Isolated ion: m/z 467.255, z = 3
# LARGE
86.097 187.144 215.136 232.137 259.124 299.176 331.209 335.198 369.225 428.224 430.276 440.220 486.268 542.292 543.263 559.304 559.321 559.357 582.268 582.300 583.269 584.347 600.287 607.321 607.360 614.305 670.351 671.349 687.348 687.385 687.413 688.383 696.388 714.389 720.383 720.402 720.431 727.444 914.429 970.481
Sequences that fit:
1. QATLEGLQEVVGR (confident, 99%)
Mods: none
Formula: C59H102N18O21
Theoretical neutral mass: 1398.7467 Da
Cleavages seen: 6 of 12
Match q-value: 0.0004
Taxon: Homo sapiens
Neutral mass: 1398.743 Da
Order not fixed by the main ion series: Q1-G6, G12-R13
Identified fragments: 86.097 is Imm-L/I, 232.137 is y2, 331.209 is y3, 430.276 is y4, 542.292 is y5-NH3, 559.321 is y5, 583.269 is b6-NH3, 600.287 is b6, 670.351 is y6-NH3, 687.385 is y6, 970.481 is b9

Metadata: The biological source of the sample is Homo sapiens. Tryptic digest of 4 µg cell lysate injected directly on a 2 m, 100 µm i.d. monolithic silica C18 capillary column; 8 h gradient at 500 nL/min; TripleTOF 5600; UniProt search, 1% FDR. Peptides were produced with trypsin as the protease. Acquisition instrument: TripleTOF 5600.